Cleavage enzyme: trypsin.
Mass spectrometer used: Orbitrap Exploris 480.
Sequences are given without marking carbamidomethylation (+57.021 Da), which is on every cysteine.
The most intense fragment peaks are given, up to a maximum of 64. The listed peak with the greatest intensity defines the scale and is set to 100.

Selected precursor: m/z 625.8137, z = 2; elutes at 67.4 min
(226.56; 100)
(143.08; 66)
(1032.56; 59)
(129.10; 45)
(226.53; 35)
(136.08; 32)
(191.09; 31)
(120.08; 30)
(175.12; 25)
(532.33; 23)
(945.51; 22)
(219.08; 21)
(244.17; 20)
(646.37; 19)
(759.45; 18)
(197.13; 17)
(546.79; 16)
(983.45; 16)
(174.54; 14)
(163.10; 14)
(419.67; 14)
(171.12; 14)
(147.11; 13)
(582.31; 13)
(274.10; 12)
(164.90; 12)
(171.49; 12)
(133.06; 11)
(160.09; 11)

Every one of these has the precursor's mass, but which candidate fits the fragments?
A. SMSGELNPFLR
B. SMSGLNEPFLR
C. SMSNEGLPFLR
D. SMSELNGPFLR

A
Series b and y, matched ions: 7 for A, 5 for B, 5 for C and 5 for D.

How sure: near certain, 99%
Interpreted peaks: imm. F 120.08; y1 175.12; a2 191.09; b2 219.08; int(SGE) 274.10; y4 532.33; y5 646.37; y6 759.45; y8 945.51; y9 1032.56